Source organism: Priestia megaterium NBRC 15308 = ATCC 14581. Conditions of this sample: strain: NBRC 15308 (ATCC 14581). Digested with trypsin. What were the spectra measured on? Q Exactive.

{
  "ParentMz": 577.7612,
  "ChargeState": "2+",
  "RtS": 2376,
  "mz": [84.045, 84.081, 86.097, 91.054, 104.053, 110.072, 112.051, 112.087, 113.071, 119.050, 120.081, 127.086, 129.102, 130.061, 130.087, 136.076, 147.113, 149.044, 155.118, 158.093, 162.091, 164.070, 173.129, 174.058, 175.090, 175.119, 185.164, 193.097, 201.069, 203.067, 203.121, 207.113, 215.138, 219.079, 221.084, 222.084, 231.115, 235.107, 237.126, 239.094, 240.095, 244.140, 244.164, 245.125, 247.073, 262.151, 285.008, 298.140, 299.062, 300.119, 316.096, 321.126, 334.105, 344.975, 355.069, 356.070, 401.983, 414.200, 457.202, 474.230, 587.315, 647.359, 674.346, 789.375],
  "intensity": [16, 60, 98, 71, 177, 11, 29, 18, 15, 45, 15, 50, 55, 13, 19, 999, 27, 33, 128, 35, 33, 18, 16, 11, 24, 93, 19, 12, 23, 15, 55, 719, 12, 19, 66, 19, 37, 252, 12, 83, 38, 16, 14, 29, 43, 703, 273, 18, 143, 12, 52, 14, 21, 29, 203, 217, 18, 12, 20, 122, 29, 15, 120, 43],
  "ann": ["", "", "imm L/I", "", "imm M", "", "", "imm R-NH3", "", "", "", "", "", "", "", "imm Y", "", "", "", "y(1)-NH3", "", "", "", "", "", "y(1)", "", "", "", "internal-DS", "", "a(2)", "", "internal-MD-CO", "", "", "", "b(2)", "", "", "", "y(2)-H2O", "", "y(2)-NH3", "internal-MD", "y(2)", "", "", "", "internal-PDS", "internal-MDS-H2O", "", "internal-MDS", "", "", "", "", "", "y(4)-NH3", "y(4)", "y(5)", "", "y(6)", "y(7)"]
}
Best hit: YAMDSLPDSR
Confidence: 99%
Next best: none found
Mods: none
Elemental formula: C48H75N13O18S
Error: +0.4 ppm
Share of listed intensity explained: 64%
Bond coverage: 7 of 9
From protein: Phosphoserine phosphatase rsbU (rsbU, A0A0B6AEJ0)
Location: 172-181
Organism: Priestia megaterium
Measured neutral mass: 1153.508 Da
Order not fixed by the main ion series: Y1-A2, P7-D8